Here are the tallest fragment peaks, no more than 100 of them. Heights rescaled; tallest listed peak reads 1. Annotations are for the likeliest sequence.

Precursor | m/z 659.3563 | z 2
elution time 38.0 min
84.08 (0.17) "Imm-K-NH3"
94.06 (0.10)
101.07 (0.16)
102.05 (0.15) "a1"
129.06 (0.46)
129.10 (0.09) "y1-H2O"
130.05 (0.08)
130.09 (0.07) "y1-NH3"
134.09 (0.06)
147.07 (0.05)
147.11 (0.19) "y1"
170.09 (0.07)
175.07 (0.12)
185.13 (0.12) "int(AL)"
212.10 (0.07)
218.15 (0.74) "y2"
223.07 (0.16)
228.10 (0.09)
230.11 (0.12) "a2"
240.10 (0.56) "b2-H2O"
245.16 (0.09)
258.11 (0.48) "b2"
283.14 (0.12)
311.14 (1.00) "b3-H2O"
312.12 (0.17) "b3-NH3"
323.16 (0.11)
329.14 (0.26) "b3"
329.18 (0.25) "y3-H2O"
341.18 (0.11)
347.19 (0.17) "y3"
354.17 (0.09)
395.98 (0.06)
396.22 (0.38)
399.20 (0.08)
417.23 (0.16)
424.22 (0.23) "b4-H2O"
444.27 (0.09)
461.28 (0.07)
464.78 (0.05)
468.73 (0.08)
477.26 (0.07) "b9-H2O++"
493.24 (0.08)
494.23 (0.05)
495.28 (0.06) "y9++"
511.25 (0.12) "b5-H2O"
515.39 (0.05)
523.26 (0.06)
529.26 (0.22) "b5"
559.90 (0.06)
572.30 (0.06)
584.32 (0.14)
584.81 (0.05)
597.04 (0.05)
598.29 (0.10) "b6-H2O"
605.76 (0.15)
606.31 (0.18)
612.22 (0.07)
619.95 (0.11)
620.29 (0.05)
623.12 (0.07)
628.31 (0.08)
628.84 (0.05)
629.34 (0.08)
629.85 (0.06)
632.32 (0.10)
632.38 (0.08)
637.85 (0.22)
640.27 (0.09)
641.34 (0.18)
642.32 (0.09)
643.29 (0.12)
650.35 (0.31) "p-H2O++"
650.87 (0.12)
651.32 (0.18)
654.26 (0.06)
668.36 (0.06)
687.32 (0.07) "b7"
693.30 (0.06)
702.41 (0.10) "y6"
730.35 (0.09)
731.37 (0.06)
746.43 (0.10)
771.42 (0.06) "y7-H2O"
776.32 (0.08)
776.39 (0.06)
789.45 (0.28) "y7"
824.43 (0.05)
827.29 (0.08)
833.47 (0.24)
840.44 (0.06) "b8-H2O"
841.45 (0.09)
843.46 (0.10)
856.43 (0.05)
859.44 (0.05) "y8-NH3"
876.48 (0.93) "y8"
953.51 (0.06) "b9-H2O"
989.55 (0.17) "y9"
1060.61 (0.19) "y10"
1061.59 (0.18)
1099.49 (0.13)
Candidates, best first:
1) EQALSSAK(+43.01)LEAK (confidence 0.90)
Mods: carbamylation on K8
Molecular formula: C55H96N16O21
Error: +3.4 ppm
From protein: A-type ATP synthase subunit E (atpE, I3R1C8)
Location: 60-71
Organism: Haloferax mediterranei

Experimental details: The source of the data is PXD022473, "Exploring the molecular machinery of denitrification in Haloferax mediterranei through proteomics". Source organism: Haloferax mediterranei ATCC 33500. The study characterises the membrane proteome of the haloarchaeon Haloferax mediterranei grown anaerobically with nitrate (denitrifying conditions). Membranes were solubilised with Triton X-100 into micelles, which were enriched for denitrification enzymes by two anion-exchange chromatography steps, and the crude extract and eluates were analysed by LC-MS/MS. Conditions of this sample: strain: R-4 (ATCC 33500); material: membrane fraction (detergent micelles); genotype: wild type; treatment: anaerobic with 50 mM nitrate (denitrifying); time: 6 days anaerobic incubation; medium: 20% salt water with 0.5% yeast extract; extract: Triton X-100 solubilised membrane proteins; method: reversed-phase peptide LC, positive ESI QTOF, Auto MS/MS. Peptides were generated by digestion with trypsin. Fragmentation = CID.